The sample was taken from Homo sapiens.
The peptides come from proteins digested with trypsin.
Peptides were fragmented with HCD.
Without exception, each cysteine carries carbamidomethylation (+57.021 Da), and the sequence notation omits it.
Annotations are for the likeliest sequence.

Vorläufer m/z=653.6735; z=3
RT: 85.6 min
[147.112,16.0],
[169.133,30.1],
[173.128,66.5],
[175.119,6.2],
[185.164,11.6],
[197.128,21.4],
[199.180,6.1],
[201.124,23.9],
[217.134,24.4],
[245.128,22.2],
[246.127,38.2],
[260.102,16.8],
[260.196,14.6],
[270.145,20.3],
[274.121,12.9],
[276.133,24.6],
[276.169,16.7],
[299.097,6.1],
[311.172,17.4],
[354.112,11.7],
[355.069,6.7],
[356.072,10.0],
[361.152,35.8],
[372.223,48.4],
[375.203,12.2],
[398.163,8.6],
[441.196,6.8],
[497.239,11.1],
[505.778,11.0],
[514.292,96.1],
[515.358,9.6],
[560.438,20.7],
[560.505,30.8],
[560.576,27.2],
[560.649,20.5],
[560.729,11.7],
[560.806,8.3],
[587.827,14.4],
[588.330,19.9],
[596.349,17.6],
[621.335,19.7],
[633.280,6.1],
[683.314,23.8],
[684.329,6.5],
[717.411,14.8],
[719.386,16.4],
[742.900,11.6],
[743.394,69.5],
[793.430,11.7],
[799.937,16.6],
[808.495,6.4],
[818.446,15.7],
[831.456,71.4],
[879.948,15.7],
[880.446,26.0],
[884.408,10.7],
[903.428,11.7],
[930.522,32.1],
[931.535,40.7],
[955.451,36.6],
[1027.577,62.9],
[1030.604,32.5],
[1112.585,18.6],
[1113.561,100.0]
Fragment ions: 1113.561 (y10) | 743.394 (y7) | 173.128 (a2) | 372.223 (y4) | 361.152 (b3) | 880.446 (y15(2+) M+1) | 201.124 (b2) | 621.335 (y11(2+)) | 799.937 (y14(2+)) | 147.112 (y1) | 879.948 (y15(2+)) | 903.428 (y8)
Top candidate: SLCIPFKPLCELQ(+0.98)PGAK (99%)
Calculated mass: 1958.0005 Da
Explained intensity: 30%
Backbone bonds with an ion: 8 of 16